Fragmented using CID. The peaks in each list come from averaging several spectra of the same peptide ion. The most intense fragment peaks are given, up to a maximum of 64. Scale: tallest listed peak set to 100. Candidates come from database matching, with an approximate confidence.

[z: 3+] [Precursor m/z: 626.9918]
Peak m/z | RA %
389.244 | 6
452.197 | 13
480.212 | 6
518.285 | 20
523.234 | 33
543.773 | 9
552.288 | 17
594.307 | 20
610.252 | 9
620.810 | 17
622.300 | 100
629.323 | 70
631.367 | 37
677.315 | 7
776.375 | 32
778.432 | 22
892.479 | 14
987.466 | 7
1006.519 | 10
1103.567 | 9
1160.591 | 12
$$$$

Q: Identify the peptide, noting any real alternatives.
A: HWGAAVPGPNNFIETLR
Conf.: confident

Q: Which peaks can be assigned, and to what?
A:
622.300: b6
629.323: y11++
631.367: y5
523.234: b5
776.375: b8
778.432: y6
594.307: a6
518.285: y4
620.810: y11-NH3++
552.288: y9++
892.479: y7
452.197: b4
1160.591: y10
1006.519: y8
1103.567: y9
543.773: y9-NH3++
987.466: b10
389.244: y3
480.212: int. PGPNN

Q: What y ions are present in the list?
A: y3, y4, y5, y6, y7, y8, y9, y10 and y11.

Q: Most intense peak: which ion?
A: m/z 622.300, ion b6, the first 6 residues (HWGAAV), charge 1+.